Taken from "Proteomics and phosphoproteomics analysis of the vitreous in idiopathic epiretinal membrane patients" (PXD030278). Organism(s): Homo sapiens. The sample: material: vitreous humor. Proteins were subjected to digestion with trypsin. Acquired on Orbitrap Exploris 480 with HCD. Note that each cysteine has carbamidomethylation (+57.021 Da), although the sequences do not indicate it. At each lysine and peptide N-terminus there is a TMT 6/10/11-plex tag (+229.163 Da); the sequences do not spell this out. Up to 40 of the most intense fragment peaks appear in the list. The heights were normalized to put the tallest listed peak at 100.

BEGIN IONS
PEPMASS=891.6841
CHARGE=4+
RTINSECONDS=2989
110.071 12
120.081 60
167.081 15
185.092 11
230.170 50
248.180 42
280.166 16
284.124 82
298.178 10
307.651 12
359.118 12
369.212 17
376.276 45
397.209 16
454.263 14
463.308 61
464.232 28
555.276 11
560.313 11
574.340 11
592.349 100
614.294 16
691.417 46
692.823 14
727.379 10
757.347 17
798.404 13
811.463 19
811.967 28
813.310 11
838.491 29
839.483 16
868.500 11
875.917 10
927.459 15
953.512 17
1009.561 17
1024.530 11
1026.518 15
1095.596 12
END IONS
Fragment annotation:
m/z 953.512: y(6)
m/z 454.263: b(2) +SH
m/z 614.294: b(3) +C
m/z 307.651: b(3) 2+
m/z 727.379: b(4) +I
m/z 927.459: b(6) +AE
m/z 464.232: b(6) 2+
m/z 1026.518: b(7) +V
m/z 692.823: b(10) 2+ +END
m/z 757.347: b(11) 2+ +E
m/z 280.166: internal LPS-H2O
m/z 284.124: internal PAD
m/z 298.178: internal LPS
m/z 359.118: internal END
m/z 369.212: internal PSLA
m/z 397.209: internal PADL
m/z 555.276: internal PSLAAD
m/z 574.340: internal ESK
m/z 110.071: imm H
m/z 120.081: imm F
m/z 230.170: intact tag
First choice: SHCIAEVENDEM(ox)PADLPSLAADFVESKD, probability 0.50; else SHCIAEVENDEMPADLP(ox)SLAADFVESKD, probability 0.20; else SHCIAEVENDEMP(ox)ADLPSLAADFVESKD, probability 0.15
The peaks do not settle the modification site.
Source protein: Albumin (ALB, P02768); Residues: 311-338; Observed mass: 3562.707 Da